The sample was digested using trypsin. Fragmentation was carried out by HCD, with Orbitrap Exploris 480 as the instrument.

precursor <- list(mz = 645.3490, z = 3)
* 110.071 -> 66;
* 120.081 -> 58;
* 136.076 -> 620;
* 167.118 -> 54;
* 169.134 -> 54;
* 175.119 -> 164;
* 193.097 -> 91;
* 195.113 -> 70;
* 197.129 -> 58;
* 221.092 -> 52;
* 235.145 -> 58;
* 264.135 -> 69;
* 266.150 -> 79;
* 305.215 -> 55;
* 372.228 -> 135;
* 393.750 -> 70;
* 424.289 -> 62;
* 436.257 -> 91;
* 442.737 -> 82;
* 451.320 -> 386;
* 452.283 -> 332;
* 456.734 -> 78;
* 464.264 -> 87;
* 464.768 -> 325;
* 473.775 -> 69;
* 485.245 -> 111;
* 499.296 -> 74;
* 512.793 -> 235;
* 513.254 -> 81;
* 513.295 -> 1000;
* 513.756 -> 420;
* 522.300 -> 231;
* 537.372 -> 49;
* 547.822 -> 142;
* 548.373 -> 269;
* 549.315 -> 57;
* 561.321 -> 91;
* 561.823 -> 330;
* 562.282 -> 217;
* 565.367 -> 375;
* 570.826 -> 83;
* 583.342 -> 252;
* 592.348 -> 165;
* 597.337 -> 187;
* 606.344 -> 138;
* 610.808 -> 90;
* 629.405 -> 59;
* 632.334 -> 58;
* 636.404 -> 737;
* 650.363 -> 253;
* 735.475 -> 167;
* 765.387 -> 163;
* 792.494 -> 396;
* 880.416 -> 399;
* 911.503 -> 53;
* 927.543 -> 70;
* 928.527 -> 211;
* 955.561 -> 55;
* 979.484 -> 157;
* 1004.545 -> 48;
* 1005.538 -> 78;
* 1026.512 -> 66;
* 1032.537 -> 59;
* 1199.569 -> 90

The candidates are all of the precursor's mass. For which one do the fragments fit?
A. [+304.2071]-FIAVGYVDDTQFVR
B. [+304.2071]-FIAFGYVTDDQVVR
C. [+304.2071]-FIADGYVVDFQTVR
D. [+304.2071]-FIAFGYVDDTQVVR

Option A, [+304.2071]-FIAVGYVDDTQFVR. Number of matched b and y ions: 13 for A, 4 for B, 6 for C and 4 for D.

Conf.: very strong
Fragment matches: 120.08 is imm. F | 136.08 is imm. Y | 175.12 is y1 | 305.22 is intact tag | 424.29 is a1 | 452.28 is b1 | 537.37 is a2 | 549.32 is y4 | 565.37 is b2 | 636.40 is b3 | 650.36 is y5 | 735.48 is b4 | 765.39 is y6 | 792.49 is b5 | 880.42 is y7 | 955.56 is b6 | 979.48 is y8 | 1199.57 is y10